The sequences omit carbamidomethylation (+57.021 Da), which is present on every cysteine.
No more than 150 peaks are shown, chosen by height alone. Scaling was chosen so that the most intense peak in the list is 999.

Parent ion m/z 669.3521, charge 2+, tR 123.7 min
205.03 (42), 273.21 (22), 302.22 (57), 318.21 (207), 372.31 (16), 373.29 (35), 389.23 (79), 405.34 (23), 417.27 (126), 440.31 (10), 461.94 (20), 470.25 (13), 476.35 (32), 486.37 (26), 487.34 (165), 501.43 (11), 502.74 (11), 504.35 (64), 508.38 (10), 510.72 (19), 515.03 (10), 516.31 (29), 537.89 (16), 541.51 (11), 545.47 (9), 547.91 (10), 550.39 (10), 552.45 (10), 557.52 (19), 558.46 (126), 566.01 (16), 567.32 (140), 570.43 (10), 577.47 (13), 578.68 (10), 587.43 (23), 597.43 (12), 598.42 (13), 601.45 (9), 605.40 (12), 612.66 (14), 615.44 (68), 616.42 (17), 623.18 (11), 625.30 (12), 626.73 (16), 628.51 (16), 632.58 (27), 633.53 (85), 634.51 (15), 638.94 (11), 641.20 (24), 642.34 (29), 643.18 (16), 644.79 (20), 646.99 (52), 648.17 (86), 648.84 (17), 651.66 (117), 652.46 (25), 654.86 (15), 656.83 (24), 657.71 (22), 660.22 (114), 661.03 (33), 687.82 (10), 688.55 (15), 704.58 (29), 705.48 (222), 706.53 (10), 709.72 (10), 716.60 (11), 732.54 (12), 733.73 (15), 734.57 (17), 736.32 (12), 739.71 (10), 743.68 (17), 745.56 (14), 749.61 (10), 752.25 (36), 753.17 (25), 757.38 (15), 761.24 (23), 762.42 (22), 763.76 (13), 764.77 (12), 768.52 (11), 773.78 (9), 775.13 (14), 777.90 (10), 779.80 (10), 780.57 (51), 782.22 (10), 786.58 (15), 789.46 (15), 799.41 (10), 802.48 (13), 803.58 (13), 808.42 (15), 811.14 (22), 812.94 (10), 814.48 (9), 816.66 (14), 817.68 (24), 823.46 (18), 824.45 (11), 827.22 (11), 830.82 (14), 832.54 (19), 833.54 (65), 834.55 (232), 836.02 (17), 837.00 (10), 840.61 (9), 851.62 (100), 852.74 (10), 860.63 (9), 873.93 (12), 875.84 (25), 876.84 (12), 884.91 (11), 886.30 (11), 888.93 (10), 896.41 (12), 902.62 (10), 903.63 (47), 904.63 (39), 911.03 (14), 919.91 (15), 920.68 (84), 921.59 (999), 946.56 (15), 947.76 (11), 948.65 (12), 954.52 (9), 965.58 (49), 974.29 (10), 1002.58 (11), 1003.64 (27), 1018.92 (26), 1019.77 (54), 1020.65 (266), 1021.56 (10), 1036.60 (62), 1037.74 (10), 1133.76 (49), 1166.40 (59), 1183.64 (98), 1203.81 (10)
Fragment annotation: 302.22 is y2 +FK(+8.01), 373.29 is y3 +A, 487.34 is y4 +N, 558.46 is y5 +A, 705.48 is y6 +F, 834.55 is y7 +E, 921.59 is y8 +S, 1020.65 is y9 +V, 1133.76 is y10 +L, 567.32 is y10²⁺, 318.21 is b3 +GFL, 417.27 is b4 +V, 504.35 is b5 +S, 633.53 is b6 +E, 780.57 is b7 +F, 851.62 is b8 +A, 965.58 is b9 +N, 1036.60 is b10 +A, 1183.64 is b11 +F, 1003.64 is y9-NH3, 486.37 is b5-H2O, 615.44 is b6-H2O, 833.54 is b8-H2O, 476.35 is a5, 660.22 is parent-H2O²⁺, 616.42 is b6-H2O iso1, 634.51 is b6 iso1, 706.53 is y6 iso1, 852.74 is b8 iso1, 1021.56 is y9 iso1, 1037.74 is b10 iso1
ID: GFLVSEFANAFK(+8.01) - 99%
PTMs: a heavy SILAC label on K12 | Chemical formula: C58[13C]6H92N12[15N]2O17 | Calculated monoisotopic mass: 1336.6907 Da | Precursor mass error: -0.8 ppm | Explained intensity: 61% | Bonds covered: 10 of 11 | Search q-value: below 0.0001 | Protein: Uncharacterized protein (NWMN_2091, A0A0H3KI57) | Observed mass: 1336.690 Da | Order taken from the database: G1-F2

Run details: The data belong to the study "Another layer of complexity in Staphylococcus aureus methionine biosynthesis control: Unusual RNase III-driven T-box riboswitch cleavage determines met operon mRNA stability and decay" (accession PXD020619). Sampled organism(s): Staphylococcus aureus subsp. aureus str. Newman. Protease for the digest: trypsin. These are CID spectra. MS2 resolution: low (0.5 m/z tolerance).